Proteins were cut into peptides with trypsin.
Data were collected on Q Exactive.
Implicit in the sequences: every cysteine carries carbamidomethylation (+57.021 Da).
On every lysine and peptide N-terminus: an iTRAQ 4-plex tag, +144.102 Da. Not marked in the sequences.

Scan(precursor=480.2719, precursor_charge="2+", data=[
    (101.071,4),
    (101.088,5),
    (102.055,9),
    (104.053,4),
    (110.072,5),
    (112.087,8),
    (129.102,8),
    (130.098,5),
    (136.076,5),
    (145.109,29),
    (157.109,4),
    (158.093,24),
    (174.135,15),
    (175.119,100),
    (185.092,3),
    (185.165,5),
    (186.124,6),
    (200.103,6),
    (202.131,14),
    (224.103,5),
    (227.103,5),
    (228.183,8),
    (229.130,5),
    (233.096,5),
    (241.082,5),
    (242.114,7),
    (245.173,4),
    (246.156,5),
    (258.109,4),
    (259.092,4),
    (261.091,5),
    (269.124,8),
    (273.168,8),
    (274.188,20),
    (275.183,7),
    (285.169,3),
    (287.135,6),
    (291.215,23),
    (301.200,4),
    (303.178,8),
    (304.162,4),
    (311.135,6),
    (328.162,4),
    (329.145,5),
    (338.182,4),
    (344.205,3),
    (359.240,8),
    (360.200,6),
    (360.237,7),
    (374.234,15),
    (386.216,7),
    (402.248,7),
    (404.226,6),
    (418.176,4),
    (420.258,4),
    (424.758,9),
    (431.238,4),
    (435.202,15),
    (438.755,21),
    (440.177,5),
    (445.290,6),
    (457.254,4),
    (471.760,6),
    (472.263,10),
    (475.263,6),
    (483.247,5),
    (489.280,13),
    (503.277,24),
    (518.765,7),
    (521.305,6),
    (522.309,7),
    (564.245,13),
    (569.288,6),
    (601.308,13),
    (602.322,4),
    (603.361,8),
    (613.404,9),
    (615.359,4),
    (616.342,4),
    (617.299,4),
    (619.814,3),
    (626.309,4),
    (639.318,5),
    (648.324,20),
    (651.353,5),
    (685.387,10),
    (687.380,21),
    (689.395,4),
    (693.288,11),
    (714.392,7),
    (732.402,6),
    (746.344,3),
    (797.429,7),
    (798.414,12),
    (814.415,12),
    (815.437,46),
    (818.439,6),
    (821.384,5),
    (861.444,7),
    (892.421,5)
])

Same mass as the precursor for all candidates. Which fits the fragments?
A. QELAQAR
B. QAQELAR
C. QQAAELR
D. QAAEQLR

Option: B; peptide: QAQELAR.

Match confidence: 90%
Lower-ranked matches: QAQEIAR - 5%
Assigned peaks for the first candidate:
ion	m/z
y(1)+	175.119
y(2)+	246.156
y(3)+	359.240
y(5)+	616.342
y(6)+	687.380
b(1)+	273.168
b(2)+	344.205
b(3)+	472.263
b(4)+	601.308
b(5)+	714.392
y(1)-H2O+	157.109
y(1)-NH3+	158.093
y(2)-NH3+	229.130
a(1)+	245.173
p-NH3++	471.760
int AQE-H2O	311.135
int AQE	329.145
immonium Q	101.071
immonium E	102.055
immonium R-NH3	112.087
intact tag	145.109